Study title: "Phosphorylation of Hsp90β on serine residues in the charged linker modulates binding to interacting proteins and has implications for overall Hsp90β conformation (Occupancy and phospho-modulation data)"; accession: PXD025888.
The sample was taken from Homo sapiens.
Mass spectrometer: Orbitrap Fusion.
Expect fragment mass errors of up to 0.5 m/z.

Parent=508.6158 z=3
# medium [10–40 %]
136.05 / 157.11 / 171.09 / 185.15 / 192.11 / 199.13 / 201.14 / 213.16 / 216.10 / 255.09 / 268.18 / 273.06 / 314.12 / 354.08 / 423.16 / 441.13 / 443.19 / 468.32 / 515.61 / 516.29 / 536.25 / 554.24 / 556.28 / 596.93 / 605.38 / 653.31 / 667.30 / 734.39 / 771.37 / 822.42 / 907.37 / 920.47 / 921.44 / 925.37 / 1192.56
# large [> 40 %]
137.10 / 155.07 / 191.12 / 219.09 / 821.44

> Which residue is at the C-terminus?
K, lysine.

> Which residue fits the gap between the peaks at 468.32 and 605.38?
Delta = 137.06; match: histidine (H) (residue mass 137.06).

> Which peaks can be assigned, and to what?
- a2+, 191.12
- y7+, 821.44
- b2+, 219.09
- y1-H2O+, 137.10
- y1+, 155.07
- y8+, 920.47
- y7+ isotope, 822.42
- y11++, 596.93
- y5+, 605.38
- y8+ isotope, 921.44
- y2+, 268.18
- y4+, 468.32
- y11+, 1192.56
- b3-H2O+, 314.12
- b2-H2O+, 201.14
- y12++, 653.31
- y9-NH3++ or y9-H2O++, 516.29
- y6+, 734.39

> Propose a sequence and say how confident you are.
1. FAIGSQVSEHSIIK(+8), probability 0.99